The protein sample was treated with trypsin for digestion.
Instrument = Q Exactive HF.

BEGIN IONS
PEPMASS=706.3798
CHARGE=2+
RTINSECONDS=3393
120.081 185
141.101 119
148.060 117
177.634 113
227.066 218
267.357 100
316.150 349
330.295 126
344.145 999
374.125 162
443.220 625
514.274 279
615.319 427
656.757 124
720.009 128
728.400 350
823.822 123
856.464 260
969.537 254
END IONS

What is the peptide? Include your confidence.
{"(ac)-SDVVLQLTAPNGR": 0.99}

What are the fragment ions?
227.07 → b2-H2O
316.15 → a3
344.15 → b3
443.22 → b4
514.27 → y5
615.32 → y6
728.40 → y7
856.46 → y8
969.54 → b9

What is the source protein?
Putative aldehyde dehydrogenase Ald3 (IFM46972_02241, A0A8H3N8W2, Aspergillus udagawae), residues 53 to 65 (not unique: other genes encoding it, 6).

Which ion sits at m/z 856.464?
m/z 856.464 = y8; the last 8 residues (QLTAPNGR), charge 1+.